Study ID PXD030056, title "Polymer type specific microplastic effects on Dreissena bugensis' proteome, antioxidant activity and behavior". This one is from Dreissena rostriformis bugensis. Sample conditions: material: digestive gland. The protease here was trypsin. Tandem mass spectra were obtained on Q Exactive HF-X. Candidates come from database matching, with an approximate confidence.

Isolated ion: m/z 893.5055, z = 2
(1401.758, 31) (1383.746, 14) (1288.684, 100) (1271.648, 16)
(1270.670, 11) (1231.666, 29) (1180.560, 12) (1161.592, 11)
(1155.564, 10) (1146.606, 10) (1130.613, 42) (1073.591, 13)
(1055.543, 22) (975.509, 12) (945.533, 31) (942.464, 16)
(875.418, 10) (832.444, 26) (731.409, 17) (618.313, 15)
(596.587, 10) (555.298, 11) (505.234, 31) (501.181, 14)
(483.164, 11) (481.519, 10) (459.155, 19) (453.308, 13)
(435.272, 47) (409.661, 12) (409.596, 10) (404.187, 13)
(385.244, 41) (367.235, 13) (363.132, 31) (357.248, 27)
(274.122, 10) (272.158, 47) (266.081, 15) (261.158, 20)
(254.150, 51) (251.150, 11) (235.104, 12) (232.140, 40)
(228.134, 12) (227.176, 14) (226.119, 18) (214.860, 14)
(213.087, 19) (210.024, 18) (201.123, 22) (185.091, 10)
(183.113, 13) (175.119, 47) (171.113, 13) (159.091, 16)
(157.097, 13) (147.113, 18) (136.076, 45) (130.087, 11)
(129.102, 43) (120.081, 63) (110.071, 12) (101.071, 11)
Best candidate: LSALLGTGQLTLITGDGR (confident)
Mods: none | Mass error: -1.8 ppm | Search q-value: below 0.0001 | Neutral mass: 1784.996 Da | Residues the ladder does not order: L1-S2, G15-D16
Ion assignments: immonium Q 101.071, internal LG 171.113, y(1) 175.119, b(2)-H2O 183.113, b(2) 201.123, internal LL 227.176, y(2) 232.140, b(3)-H2O 254.150, b(3) 272.158, a(4) 357.248, b(4)-H2O 367.235, b(4) 385.244, y(4) 404.187, y(5) 505.234, y(6) 618.313, y(7) 731.409, y(8) 832.444, y(9) 945.533, y(10) 1073.591, y(11) 1130.613, y(12) 1231.666, y(13)-H2O 1270.670, y(13)-NH3 1271.648, y(13) 1288.684, y(14)-H2O 1383.746, y(14) 1401.758